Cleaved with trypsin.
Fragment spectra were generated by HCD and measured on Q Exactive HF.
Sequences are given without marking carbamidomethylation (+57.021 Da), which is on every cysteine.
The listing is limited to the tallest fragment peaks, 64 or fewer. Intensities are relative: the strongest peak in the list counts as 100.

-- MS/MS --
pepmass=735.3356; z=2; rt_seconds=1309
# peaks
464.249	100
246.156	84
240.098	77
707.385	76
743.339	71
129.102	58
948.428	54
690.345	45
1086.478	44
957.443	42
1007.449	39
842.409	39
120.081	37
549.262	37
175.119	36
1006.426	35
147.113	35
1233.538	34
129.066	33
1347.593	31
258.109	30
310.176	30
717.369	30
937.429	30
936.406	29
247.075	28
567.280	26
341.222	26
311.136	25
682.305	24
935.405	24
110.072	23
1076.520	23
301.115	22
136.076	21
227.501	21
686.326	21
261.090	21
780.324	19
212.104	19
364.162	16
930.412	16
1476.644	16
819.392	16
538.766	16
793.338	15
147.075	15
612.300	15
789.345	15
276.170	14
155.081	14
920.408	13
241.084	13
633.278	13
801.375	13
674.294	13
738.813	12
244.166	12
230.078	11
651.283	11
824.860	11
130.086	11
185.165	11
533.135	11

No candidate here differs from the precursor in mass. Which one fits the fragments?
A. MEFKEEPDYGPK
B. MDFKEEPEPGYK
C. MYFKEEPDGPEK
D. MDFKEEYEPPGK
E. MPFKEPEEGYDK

Candidate B.

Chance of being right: 0.99
Matched peaks:
* 120.081 = F immonium
* 129.102 = y1-H2O
* 130.086 = y1-NH3
* 136.076 = Y immonium
* 147.113 = y1
* 247.075 = b2
* 310.176 = y2
* 464.249 = y4
* 538.766 = y9 2+
* 612.300 = y10 2+
* 633.278 = b5-H2O
* 651.283 = b5
* 690.345 = y6
* 780.324 = b6
* 801.375 = y7-H2O
* 819.392 = y7
* 930.412 = y8-H2O
* 948.428 = y8
* 1006.426 = b8
* 1076.520 = y9
Probably co-isolated: EQAGGDATENFEDVGHSTDAR/3 at m/z 735.98, with y1 175.119, y2 246.156, b2 258.109, y5 549.262, y6 686.326, y7 743.339, y8 842.409, y9 957.443, y10 1086.478, y12 1347.593, y13 1476.644